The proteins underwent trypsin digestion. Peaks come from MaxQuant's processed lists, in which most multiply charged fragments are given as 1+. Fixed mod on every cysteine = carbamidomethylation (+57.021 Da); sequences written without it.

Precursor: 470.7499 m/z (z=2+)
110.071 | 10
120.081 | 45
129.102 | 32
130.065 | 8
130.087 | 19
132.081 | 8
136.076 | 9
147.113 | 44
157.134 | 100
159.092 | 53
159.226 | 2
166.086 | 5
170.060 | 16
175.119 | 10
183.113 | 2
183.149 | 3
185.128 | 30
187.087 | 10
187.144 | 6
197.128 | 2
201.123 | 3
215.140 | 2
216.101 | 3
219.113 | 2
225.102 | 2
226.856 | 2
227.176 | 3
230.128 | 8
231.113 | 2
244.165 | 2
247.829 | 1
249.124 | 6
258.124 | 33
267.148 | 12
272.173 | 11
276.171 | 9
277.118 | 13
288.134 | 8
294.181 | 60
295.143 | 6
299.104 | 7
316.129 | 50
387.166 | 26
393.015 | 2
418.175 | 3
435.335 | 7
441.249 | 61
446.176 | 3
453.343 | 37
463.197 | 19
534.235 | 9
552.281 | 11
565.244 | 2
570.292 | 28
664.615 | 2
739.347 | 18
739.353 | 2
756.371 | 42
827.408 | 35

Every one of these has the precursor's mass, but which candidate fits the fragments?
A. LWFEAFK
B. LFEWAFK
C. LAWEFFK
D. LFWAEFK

C: LAWEFFK.

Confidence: 0.99
Ion assignments: 120.081 (F immonium) | 129.102 (y1-H2O) | 130.087 (y1-NH3) | 147.113 (y1) | 157.134 (a2) | 159.092 (W immonium) | 185.128 (b2) | 230.128 (internal-AW-CO) | 249.124 (internal-EF-CO) | 258.124 (internal-AW) | 267.148 (internal-FF-CO) | 276.171 (y2-H2O) | 277.118 (internal-EF) | 288.134 (internal-WE-CO) | 294.181 (y2) | 295.143 (internal-FF) | 316.129 (internal-WE) | 387.166 (internal-AWE) | 441.249 (y3) | 463.197 (internal-WEF) | 534.235 (internal-AWEF) | 552.281 (y4-H2O) | 570.292 (y4) | 739.347 (y5-NH3) | 756.371 (y5) | 827.408 (y6)